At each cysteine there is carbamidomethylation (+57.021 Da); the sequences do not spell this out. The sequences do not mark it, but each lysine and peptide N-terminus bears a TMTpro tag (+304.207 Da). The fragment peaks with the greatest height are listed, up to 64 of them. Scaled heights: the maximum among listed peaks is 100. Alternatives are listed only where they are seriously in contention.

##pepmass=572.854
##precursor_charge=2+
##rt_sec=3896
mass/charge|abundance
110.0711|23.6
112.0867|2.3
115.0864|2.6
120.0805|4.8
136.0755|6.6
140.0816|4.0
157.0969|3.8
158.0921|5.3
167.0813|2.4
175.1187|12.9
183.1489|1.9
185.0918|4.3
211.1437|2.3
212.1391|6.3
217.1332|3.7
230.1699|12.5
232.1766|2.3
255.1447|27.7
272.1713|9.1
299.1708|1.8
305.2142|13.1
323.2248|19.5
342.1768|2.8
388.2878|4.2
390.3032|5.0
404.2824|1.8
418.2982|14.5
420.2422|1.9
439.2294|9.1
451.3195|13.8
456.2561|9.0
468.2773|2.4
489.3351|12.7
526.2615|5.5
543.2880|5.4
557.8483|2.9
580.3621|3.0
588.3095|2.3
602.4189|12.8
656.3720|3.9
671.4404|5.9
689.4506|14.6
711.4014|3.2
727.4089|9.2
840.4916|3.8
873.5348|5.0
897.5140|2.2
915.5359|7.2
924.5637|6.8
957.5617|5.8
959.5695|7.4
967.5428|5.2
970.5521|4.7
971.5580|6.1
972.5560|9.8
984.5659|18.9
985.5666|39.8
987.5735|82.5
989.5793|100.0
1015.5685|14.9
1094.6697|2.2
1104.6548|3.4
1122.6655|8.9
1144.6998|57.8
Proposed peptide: LALSPSPR (prob. 99%)
Molecular formula: C45[13C]7H90N12[15N]2O14 | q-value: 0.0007 | Protein's organism: Mus musculus | Residues the ladder does not order: P5-S6
Peaks accounted for:
m/z 112.09: imm R-NH3
m/z 158.09: y1-NH3
m/z 175.12: y1
m/z 255.14: y2-NH3
m/z 272.17: y2
m/z 305.21: tag ion
m/z 342.18: y3-NH3
m/z 390.30: a1
m/z 418.30: b1
m/z 439.23: y4-NH3
m/z 456.26: y4
m/z 489.34: b2
m/z 526.26: y5-NH3
m/z 543.29: y5
m/z 602.42: b3
m/z 656.37: y6
m/z 671.44: b4-H2O
m/z 689.45: b4
m/z 727.41: y7
m/z 873.53: b6
m/z 1144.70: parent

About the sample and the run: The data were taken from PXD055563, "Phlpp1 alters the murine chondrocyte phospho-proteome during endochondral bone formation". Species of origin: Mus musculus. Sample details: material: chondrocytes; extract: total protein (unenriched); fraction: 01. Proteins were digested with trypsin. Acquisition instrument: Orbitrap Fusion Lumos.